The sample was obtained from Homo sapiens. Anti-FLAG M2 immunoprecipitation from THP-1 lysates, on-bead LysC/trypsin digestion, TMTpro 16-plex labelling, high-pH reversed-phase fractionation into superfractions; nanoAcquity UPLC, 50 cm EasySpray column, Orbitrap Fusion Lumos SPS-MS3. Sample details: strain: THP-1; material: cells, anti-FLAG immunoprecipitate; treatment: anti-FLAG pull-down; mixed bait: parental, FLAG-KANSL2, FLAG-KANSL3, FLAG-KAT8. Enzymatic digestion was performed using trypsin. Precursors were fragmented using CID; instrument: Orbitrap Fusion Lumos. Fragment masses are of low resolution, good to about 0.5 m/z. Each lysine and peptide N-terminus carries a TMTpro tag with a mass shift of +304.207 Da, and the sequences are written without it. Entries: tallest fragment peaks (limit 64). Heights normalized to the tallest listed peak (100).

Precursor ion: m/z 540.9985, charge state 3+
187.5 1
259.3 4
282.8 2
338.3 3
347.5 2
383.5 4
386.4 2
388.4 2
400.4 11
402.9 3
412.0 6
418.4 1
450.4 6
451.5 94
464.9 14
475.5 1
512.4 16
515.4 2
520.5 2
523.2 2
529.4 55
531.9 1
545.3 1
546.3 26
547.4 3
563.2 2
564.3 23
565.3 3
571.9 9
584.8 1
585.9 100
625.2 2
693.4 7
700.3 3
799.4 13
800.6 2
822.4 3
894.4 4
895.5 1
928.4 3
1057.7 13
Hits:
1. IGAPGVEEIK	99%
Theoretical neutral mass: 1619.9744 Da; Matched intensity: 83%; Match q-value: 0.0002; Source protein: Serine/threonine-protein kinase 38 (STK38, Q15208); Measured neutral mass: 1619.974 Da; Order not shown by the fragments: I1-A3, P4-G5
What each peak is: 585.9 b9 2+; 451.5 y1; 529.4 b8 2+; 546.3 b3; 564.3 y2; 464.9 b7 2+; 1057.7 b8 or y7-H2O; 799.4 b6; 400.4 b6 2+; 693.4 y3; 928.4 b7; 565.3 y2 isotope; 700.3 b5; 547.4 b3 isotope; 822.4 y4; 800.6 b6 isotope; 282.8 y2 2+